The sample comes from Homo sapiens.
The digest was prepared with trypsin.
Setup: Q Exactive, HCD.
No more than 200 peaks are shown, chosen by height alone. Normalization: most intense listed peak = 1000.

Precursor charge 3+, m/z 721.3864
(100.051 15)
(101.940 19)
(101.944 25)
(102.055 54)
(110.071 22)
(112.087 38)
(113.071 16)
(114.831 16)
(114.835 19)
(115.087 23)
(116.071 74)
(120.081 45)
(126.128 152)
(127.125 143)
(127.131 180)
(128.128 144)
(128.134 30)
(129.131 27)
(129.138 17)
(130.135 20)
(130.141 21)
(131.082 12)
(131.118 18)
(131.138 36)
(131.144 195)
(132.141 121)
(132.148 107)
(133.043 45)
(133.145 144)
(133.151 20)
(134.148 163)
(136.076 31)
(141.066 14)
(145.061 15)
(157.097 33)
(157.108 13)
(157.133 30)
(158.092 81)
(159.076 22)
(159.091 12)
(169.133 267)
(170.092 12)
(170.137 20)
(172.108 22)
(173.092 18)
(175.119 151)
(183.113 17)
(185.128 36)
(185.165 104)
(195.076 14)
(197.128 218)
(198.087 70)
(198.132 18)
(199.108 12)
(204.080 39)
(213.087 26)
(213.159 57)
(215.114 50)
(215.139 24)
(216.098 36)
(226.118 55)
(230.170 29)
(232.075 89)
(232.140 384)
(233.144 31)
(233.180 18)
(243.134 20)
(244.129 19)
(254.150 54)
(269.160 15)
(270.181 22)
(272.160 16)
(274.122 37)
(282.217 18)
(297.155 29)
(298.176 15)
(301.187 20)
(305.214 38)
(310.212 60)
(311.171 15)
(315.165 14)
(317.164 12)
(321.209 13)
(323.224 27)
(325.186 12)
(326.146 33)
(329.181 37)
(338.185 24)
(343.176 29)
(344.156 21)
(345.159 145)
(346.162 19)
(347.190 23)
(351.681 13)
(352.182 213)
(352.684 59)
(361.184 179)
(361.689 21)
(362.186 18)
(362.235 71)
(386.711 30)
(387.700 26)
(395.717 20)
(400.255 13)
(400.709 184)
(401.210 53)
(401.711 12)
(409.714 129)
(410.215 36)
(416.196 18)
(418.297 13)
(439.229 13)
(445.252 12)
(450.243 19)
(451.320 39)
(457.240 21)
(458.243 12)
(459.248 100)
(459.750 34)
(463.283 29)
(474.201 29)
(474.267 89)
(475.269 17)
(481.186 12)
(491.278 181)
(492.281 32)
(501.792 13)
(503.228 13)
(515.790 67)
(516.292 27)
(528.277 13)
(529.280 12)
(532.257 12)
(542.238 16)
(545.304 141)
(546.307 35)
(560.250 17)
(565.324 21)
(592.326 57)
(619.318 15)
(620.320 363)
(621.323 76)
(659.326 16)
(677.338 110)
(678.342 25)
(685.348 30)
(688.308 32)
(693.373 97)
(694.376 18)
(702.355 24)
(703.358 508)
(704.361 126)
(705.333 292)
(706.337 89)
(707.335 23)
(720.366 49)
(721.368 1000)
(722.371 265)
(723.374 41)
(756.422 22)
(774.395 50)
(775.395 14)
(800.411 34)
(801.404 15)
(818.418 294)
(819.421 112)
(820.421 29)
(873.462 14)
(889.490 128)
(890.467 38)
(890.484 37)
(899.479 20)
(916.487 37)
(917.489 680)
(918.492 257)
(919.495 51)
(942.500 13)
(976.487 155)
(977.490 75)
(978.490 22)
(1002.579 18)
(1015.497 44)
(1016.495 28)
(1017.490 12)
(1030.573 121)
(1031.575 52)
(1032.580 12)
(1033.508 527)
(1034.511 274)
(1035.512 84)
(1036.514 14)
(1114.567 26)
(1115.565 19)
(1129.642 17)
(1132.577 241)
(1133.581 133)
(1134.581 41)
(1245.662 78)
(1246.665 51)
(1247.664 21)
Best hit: [TMTpro]-GEETPVIVGSALC[Carbamidomethyl]ALEGR (0.99)
PTMs: a TMTpro tag on the N-terminus and carbamidomethylation on C13 | Chemical formula: C86[13C]7H157N23[15N]2O31S | Error: +0.0 ppm | Cleavages seen: 15 of 17 | Taxon: Homo sapiens | Precursor neutral mass: 2161.137 Da | Residues whose order the peaks leave open: T4-P5, S10-A11
Peak assignments: 917.49 is b6, 1033.51 is y10, 703.36 is b4-H2O, 232.14 is y2, 620.32 is b3, 818.42 is b5, 705.33 is y6, 1034.51 is y10 isotope, 169.13 is internal PV-CO, 918.49 is b6 isotope, 1132.58 is y11, 197.13 is internal PV, 131.14 is reporter ion, 400.71 is y7-H2O 2+, 491.28 is b2, 127.13 is reporter ion, 361.18 is y3, 134.15 is reporter ion, 976.49 is y9, 126.13 is reporter ion, 175.12 is y1, 345.16 is internal ALC[Carbamidomethyl], 128.13 is reporter ion, 133.15 is reporter ion, 127.13 is reporter ion, 545.30 is y5, 1133.58 is y11 isotope, 409.71 is y7 2+, 889.49 is a6, 704.36 is b4-H2O isotope, 1030.57 is b7, 132.14 is reporter ion, 819.42 is b5 isotope, 132.15 is reporter ion, 185.17 is internal VI-CO, 474.27 is y4, 232.08 is internal C[Carbamidomethyl]A, 706.34 is y6 isotope, 1035.51 is y10 2nd isotope, 158.09 is y1-NH3, 1245.66 is y12, 621.32 is b3 isotope, 977.49 is y9 isotope, 362.24 is b1, 198.09 is internal GSA-H2O, 310.21 is internal PVI, 592.33 is a3, 213.16 is internal VI, 226.12 is internal VGS-H2O, 254.15 is internal SAL-H2O, 102.06 is imm. E, 401.21 is y7-H2O 2+ isotope, 1031.58 is b7 isotope, 919.50 is b6 2nd isotope, 1246.67 is y12 isotope, 215.11 is y2-NH3, 133.04 is imm. C(cam), 1015.50 is y10-H2O, 1134.58 is y11 2nd isotope, 204.08 is internal C[Carbamidomethyl]A-CO, 305.21 is intact tag, 112.09 is imm. R-NH3, 274.12 is internal LC[Carbamidomethyl], 329.18 is internal GSAL, 216.10 is internal GSA, 410.22 is y7 2+ isotope, 185.13 is internal AL, 131.14 is reporter ion, 546.31 is y5 isotope, 800.41 is b5-H2O, 157.10 is internal VG, 688.31 is y6-NH3, 492.28 is b2 isotope, 233.14 is y2 isotope, 157.13 is internal AL-CO, 128.13 is reporter ion, 820.42 is b5 2nd isotope, 463.28 is a2, 343.18 is y3-H2O, 474.20 is internal C[Carbamidomethyl]ALE, 1016.50 is y10-H2O isotope, 129.13 is reporter ion, 1114.57 is y11-H2O, 215.14 is internal LE-CO, 707.34 is y6 2nd isotope, 270.18 is internal IVG, 978.49 is y9 2nd isotope, 159.08 is internal SA, 344.16 is y3-NH3, 1247.66 is y12 2nd isotope, 130.14 is reporter ion, 457.24 is y4-NH3, 133.15 is reporter ion, 899.48 is b6-H2O, 130.14 is reporter ion, 243.13 is internal LE, 170.14 is internal PV-CO isotope, 1115.57 is y11-H2O isotope, 346.16 is internal ALC[Carbamidomethyl] isotope, 244.13 is internal VGS, 416.20 is internal ALC[Carbamidomethyl]A, 1002.58 is a7, 362.19 is y3 isotope, 198.13 is internal PV isotope, 475.27 is y4 isotope, 1129.64 is b8, 129.14 is reporter ion, 272.16 is internal SAL, 145.06 is internal GS, 298.18 is internal TPV, 315.17 is internal VGSA, 141.07 is internal SA-H2O, 1036.51 is y10 3rd isotope, 157.11 is y1-H2O, 528.28 is y5-NH3, 1017.49 is y10-H2O 2nd isotope, 458.24 is internal LC[Carbamidomethyl]AL, 401.71 is y7-H2O 2+ 2nd isotope, 1032.58 is b7 2nd isotope, 131.08 is internal SA-CO, 199.11 is internal TP